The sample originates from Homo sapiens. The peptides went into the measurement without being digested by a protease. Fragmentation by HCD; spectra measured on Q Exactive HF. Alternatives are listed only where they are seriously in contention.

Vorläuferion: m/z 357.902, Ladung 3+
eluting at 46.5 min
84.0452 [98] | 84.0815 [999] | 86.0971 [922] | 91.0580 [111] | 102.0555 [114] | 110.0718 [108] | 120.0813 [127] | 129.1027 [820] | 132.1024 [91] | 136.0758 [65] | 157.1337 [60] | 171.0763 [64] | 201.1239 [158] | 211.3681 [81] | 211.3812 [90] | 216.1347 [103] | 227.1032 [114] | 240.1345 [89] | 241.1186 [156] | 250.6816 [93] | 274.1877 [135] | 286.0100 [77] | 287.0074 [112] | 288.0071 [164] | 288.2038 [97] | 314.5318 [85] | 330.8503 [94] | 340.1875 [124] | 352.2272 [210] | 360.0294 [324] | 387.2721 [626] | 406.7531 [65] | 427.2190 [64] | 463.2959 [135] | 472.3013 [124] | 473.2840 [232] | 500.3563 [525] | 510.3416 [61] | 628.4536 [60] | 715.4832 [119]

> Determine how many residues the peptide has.
9 residues.

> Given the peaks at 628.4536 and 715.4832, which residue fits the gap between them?
Observed difference: 87.0296. Matching residue: serine (S). Residue mass: 87.0320.

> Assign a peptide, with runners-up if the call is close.
1. KEVSKLVRL (very high)

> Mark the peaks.
m/z 84.0452: imm. E-H2O
m/z 84.0815: imm. K-NH3
m/z 86.0971: imm. L/I
m/z 102.0555: imm. E
m/z 132.1024: y1
m/z 216.1347: internal SK
m/z 240.1345: b2-H2O
m/z 241.1186: b2-NH3
m/z 250.6816: y4^2
m/z 288.2038: y2
m/z 340.1875: b3-NH3
m/z 352.2272: precursor-NH3^3
m/z 387.2721: y3
m/z 427.2190: b4-NH3
m/z 463.2959: y8-H2O^2
m/z 472.3013: y8^2
m/z 500.3563: y4
m/z 628.4536: y5
m/z 715.4832: y6

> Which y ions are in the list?
y1, y2, y3, y4, y5, y6 and y8.

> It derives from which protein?
Rho guanine nucleotide exchange factor 26 (ARHGEF26, Q96DR7), residues 611 to 619.

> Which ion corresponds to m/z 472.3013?
The identity of the m/z 472.3013 peak is y8^2: the last 8 residues (EVSKLVRL), charge 2+.